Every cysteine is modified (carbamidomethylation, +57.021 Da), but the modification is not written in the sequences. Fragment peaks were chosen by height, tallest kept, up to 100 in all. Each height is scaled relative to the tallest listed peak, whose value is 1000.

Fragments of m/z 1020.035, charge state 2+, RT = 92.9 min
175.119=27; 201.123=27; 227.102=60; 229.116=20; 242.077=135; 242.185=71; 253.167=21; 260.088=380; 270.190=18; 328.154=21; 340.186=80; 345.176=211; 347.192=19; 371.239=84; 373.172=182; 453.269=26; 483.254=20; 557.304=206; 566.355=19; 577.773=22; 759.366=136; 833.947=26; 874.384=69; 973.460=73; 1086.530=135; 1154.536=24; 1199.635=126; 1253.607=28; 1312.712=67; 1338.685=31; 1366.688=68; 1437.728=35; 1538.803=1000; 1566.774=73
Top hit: GSDLKPEIILVDSDGEPVR (confidence 99%)
Modified residues: none | Chemical formula: C88H147N23O32 | Intensity explained: 90% | Bonds covered: 12 of 18 | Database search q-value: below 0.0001 | Protein match: DNA-directed RNA polymerase subunit beta' (rpoC, Q5LMQ6) | Position in protein: 1066-1084 | Organism: Ruegeria pomeroyi | Observed mass: 2038.055 Da | Stretches of unproven order: G1-D3, P6-E7, S13-D14, G15-E16, P17-V18
Fragment ions: y1 at 175.12; y3 at 371.24; y5 at 557.30; y7 at 759.37; y8 at 874.38; y9 at 973.46; y10 at 1086.53; y11 at 1199.64; y12 at 1312.71; y14 at 1538.80; y15++ at 833.95; b3 at 260.09; b4 at 373.17; b3-H2O at 242.08; b5-H2O at 483.25; a4 at 345.18; int. DL-CO at 201.12; int. PE at 227.10; int. DL at 229.12; int. LK at 242.19; int. PEI at 340.19; int. PEII at 453.27; int. PEIIL at 566.36

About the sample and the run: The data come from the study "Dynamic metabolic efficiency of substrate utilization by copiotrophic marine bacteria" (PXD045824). The study covers Alteromonas macleodii and Ruegeria pomeroyi DSS-3. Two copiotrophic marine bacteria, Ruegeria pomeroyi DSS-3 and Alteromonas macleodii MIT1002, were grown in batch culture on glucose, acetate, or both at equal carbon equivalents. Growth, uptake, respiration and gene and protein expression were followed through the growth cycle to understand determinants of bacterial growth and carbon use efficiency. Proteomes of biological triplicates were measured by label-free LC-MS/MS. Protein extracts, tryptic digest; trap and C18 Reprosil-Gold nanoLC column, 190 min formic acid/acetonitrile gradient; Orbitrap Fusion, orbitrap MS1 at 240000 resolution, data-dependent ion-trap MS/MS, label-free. Sample details: strain: DSS-3; material: cells; medium: acetate. Proteolysis: trypsin. Instrument: Orbitrap Fusion.